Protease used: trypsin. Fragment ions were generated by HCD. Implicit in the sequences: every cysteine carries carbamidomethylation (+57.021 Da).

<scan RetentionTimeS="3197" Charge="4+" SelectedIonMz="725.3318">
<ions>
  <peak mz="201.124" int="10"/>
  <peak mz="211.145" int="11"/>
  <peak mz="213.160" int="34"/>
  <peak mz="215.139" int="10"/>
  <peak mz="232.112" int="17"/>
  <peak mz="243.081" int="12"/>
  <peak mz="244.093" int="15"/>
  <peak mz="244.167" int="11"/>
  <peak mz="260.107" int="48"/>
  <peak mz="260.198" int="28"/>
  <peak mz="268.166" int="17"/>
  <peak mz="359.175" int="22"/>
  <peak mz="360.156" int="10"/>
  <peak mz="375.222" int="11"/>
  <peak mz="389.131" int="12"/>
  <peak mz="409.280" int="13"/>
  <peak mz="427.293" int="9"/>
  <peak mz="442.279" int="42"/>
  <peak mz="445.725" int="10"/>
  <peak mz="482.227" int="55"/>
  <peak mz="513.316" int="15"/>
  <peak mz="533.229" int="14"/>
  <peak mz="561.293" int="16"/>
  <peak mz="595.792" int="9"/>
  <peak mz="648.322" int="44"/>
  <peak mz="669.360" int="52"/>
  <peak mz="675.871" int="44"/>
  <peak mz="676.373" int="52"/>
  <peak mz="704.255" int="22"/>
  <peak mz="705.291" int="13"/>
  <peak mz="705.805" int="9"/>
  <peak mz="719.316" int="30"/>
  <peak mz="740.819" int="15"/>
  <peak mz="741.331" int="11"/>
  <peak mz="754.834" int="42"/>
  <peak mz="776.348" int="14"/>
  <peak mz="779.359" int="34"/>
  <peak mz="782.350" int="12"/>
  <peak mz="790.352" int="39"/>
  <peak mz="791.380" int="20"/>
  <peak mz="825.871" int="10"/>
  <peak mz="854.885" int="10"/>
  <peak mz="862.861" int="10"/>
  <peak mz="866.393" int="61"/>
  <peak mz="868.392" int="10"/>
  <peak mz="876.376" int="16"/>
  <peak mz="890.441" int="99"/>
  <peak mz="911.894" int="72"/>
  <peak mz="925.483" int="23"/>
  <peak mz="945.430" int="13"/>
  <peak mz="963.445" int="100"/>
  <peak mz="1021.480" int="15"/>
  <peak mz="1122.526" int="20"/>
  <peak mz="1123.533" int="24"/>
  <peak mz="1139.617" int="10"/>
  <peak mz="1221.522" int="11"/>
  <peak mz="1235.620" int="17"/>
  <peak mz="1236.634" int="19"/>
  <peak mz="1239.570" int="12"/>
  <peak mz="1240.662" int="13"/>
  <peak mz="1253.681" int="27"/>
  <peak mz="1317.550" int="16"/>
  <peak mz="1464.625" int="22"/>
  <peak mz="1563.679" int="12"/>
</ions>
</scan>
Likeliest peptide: VCVFGDQHHLDEAAAGDIPSMSADDLK
Posterior probability: 0.99
Formula: C122H188N34O44S2
Precursor error: +0.7 ppm
Intensity explained: 44%
Bonds covered: 14 of 26
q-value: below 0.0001
Peak identities:
963.45: y9
911.89: b17²⁺
866.39: y8
482.23: y9²⁺
260.11: b2
648.32: y6
754.83: b13²⁺
790.35: b14²⁺
779.36: y7
719.32: b12²⁺
260.20: y2
359.18: b3
232.11: a2
561.29: y5
244.09: int DQ
945.43: y9-H2O
389.13: int SADD
375.22: y3
211.15: int IP
825.87: b15²⁺